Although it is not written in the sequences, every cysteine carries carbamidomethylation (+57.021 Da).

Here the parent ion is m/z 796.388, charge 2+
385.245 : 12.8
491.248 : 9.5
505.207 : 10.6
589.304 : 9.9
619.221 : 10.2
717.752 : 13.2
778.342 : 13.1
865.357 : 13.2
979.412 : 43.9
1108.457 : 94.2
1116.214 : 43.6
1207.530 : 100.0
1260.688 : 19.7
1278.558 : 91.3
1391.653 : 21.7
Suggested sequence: ISLAVENSSWNDEK
Probability: 99%
Explained intensity: 77%; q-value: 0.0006; Observed mass: 1590.761 Da; Order not fixed by the main ion series: I1-S2, S9-K14
Marked peaks:
385.245 : 12.8 "b4+"
491.248 : 9.5 "unknown"
505.207 : 10.6 "unknown"
589.304 : 9.9 "unknown"
619.221 : 10.2 "unknown"
717.752 : 13.2 "unknown"
778.342 : 13.1 "y6+"
865.357 : 13.2 "y7+"
979.412 : 43.9 "y8+"
1108.457 : 94.2 "y9+"
1116.214 : 43.6 "unknown"
1207.530 : 100.0 "y10+"
1260.688 : 19.7 "unknown"
1278.558 : 91.3 "y11+"
1391.653 : 21.7 "y12+"

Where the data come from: In terms of species, the sample is from Arabidopsis thaliana. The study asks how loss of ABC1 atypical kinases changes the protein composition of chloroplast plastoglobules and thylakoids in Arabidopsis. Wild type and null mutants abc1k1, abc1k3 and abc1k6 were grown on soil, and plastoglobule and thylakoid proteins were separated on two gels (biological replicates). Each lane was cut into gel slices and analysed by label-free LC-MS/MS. Thylakoids pelleted from leaf homogenate; plastoglobules released by sonication and floated on sucrose, lyophilized; SDS-PAGE, lanes cut into 7 or 9 slices, in-gel trypsin digestion; label-free nano-LC-MS/MS on Q Exactive. Recorded for this sample: strain: Col-0; time: 2.5 weeks growth; medium: soil, 16 hour photoperiod. The peptides result from digestion with trypsin. Acquisition instrument: Q Exactive.